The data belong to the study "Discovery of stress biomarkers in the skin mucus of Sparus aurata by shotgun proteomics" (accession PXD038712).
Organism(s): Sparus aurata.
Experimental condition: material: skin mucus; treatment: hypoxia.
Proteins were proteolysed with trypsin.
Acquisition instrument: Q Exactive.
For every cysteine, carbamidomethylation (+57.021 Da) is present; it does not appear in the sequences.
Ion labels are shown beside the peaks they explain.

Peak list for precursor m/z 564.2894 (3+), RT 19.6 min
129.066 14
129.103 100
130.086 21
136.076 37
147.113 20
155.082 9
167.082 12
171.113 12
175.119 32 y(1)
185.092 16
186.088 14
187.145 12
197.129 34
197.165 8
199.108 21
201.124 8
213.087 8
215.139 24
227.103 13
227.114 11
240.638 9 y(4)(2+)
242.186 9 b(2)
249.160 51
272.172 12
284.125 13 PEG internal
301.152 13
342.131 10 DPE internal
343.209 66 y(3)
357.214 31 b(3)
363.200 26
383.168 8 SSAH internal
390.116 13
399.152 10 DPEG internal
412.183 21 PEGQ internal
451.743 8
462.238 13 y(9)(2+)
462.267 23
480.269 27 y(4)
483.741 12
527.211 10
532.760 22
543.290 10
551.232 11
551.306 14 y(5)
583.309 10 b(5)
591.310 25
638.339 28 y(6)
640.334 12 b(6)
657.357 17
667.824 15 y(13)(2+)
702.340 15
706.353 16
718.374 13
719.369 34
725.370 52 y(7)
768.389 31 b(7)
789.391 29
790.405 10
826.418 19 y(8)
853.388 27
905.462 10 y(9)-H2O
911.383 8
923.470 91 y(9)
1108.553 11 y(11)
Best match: KIDPEGQPTSSAHPAR (99%)
Mods: none; Molecular formula: C71H115N23O25; Calculated mass: 1689.8434 Da; Precursor mass error: +1.7 ppm; Share of listed intensity explained: 40%; Backbone bonds with an ion: 12 of 15; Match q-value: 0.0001; Protein match: H/ACA ribonucleoprotein complex subunit 3 (NOP10, A0A671W3M4); Location: 19-34; Species: Sparus aurata; Measured neutral mass: 1689.846 Da; Residues the ladder does not order: K1-I2, P4-E5, P14-A15